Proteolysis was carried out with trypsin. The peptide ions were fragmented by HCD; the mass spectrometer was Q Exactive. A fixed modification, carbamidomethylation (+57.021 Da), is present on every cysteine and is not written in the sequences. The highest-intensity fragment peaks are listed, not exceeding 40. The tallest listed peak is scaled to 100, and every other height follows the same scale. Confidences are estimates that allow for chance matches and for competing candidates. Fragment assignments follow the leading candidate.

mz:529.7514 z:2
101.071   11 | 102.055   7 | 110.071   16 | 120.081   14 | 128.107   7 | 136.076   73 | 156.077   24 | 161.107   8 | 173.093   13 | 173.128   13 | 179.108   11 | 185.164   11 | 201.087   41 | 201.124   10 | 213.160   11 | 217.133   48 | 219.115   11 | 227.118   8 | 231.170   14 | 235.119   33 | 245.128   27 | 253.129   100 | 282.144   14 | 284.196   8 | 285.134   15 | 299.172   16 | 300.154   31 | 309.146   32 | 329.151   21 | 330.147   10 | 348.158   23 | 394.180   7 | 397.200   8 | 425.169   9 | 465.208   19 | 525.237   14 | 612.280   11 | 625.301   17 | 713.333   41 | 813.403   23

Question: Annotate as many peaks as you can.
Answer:
y1 +H: 156.077
y2 +P: 253.129
y4 +PD: 465.208
y5 +F: 612.280
b2 +VT: 201.124
b3 +M(ox): 348.158
y2-H2O: 235.119
b3-H2O: 330.147
a2: 173.128
internal-M(ox)VF: 394.180
Imm-H: 110.071
Imm-F: 120.081

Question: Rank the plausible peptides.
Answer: VTM(ox)VFPDPH, probability 99%

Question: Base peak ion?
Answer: The ion at m/z 253.129 is y2, corresponding to the last 2 residues (PH), charge 1+.